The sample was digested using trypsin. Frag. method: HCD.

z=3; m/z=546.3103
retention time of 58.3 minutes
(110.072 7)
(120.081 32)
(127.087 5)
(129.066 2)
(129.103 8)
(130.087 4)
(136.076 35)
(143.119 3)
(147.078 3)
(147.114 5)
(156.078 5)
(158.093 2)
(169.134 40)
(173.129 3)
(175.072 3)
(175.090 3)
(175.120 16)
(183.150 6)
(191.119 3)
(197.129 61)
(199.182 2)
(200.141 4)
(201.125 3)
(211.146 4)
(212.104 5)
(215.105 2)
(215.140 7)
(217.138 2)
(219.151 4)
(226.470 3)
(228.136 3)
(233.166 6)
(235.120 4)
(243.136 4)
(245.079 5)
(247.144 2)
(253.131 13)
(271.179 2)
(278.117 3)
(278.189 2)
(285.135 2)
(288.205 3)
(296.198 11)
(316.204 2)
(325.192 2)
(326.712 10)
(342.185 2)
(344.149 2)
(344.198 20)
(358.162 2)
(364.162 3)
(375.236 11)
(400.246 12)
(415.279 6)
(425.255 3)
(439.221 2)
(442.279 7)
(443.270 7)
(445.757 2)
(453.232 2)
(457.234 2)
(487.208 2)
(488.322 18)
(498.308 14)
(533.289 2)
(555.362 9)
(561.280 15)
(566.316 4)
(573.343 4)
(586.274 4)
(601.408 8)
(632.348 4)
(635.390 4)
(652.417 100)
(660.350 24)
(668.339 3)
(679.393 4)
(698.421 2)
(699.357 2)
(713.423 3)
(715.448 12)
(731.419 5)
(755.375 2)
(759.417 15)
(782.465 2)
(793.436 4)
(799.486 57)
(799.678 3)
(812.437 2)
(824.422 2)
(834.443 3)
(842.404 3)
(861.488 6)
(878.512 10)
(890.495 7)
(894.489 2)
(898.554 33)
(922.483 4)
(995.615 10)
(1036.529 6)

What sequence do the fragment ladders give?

A neutral mass of 1635.909 Da follows from the precursor at m/z 546.3103 with charge 3+.

y series (read from the C-terminus; start 19.018, water plus a proton):
y1 175.120: +156.102 = R
y2 288.205: +113.085 = L/I
y3 375.236: +87.031 = S
y4 488.322: +113.086 = L/I
y5 601.408: +113.086 = L/I
y6 715.448: +114.040 = N
y7 878.512: +163.064 = Y
Beyond the last y ion, up to the whole peptide (MH+): 758.40 = a gap, left open

b series, read from the N-terminus, starting from a proton (1.007):
b(n) 561.280: +560.273 = a gap, left open
b(n) 660.350: +99.070 = V
b(n) 759.417: +99.067 = V
b(n) 922.483: +163.066 = Y
b(n) 1036.529: +114.046 = N

Result: [560.273]VVYNLLSLR, incomplete where a mass is shown. Any L could be I.

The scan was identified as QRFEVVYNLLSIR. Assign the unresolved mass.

560.273 Da is QRFE, whose residues add up to 560.271.
The peptide's calculated mass is 1635.910 Da.

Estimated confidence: very high, 99%
Peak identities:
m/z 175.120: y1
m/z 288.205: y2
m/z 375.236: y3
m/z 488.322: y4
m/z 601.408: y5
m/z 715.448: y6
m/z 878.512: y7
m/z 561.280: b4
m/z 660.350: b5
m/z 759.417: b6
m/z 922.483: b7
m/z 1036.529: b8
m/z 158.093: y1-NH3
m/z 271.179: y2-NH3
m/z 698.421: y6-NH3
m/z 861.488: y7-NH3
m/z 453.232: b7-NH3^2
m/z 533.289: a4
m/z 731.419: a6
m/z 894.489: a7
m/z 120.081: immonium F
m/z 136.076: immonium Y